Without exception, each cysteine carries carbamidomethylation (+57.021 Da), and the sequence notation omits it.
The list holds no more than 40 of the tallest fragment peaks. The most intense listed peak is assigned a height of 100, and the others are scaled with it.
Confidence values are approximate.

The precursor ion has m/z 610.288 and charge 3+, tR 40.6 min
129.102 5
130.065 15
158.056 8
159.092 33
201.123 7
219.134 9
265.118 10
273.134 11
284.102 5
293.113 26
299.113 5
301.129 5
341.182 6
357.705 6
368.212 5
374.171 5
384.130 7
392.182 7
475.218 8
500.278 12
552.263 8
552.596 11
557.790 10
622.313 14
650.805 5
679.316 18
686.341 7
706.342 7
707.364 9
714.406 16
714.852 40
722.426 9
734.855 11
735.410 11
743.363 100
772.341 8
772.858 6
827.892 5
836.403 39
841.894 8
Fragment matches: 714.41: y6, 357.71: y6^2, 500.28: y8^2, 557.79: y9^2, 622.31: y10^2, 686.34: y11^2, 714.85: y12^2, 743.36: y13^2, 836.40: y14^2, 158.06: b1, 129.10: y1-H2O, 706.34: y12-NH3^2, 734.86: y13-NH3^2, 827.89: y14-NH3^2, 384.13: b3-NH3, 301.13: int. WGG, 159.09: immonium W
Match: (carb)-NWGGQEDREPAGRWK
Confidence: very high
Modified residues: carbamylation on the N-terminus
Molecular formula: C78H113N27O25
Explained intensity: 60%
Source protein: Pre-B-cell leukemia transcription factor-interacting protein 1 (PBXIP1, Q96AQ6)
Neutral mass: 1827.842 Da
Order not fixed by the main ion series: R8-E9, P10-K15

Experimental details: Sample origin: Homo sapiens. The sample: strain: U2OS; treatment: untreated; time: 0 h; extract: His10-SUMO-2 conjugate purification (denaturing). The proteins had been digested by trypsin. Fragmentation mode: HCD.